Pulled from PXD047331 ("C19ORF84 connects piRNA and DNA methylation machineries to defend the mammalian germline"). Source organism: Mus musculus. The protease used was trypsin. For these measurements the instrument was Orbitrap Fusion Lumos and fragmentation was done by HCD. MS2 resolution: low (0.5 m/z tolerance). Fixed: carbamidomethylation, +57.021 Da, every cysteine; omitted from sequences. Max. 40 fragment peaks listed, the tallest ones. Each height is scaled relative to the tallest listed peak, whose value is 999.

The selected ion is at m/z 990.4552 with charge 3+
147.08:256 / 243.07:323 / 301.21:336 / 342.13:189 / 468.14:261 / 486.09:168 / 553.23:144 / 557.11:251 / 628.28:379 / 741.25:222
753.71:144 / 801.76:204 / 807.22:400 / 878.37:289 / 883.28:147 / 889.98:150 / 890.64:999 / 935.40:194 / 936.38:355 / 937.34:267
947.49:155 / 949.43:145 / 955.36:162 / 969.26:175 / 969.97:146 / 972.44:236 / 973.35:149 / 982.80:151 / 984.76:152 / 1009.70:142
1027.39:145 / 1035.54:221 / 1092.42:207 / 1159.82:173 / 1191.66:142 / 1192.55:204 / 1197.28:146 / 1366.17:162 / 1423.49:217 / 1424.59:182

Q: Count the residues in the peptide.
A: 29 residues long.

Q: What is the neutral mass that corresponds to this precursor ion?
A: Taking the proton mass 1.00728 off the m/z and then multiplying by 3 gives 2968.344 Da.

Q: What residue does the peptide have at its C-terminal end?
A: The residue is lysine (K).

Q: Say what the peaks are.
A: y1+ +K (147.08); y3+ +PG (301.21); y8+ (807.22); y9+ +E (936.38); y10+ +V (1035.54); y11+ +G (1092.42); y14+ +SDE (1423.49); b2+ +[Acetyl]-AE (243.07); b3+ +V (342.13); b5+ +SG (486.09); b6+ +A (557.11); b7+ +A (628.28); b8+ +L (741.25); b11+ +SQA (1027.39); b5-H2O+ (468.14); prec-H2O+++ (984.76); y9+ isotope (937.34); y14+ isotope (1424.59)

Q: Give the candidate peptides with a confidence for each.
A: [Acetyl]-AEVSGAALSQAGWYLSDEGVEACTSSPGK
How sure: 0.99

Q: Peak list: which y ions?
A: y1, y3, y8, y9, y10, y11 and y14.

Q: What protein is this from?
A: Tudor domain-containing protein 3 (Tdrd3, Q91W18), residues 2 to 30.

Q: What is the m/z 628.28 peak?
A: m/z 628.28, ion b7+, the first 7 residues (AEVSGAA), charge 1+.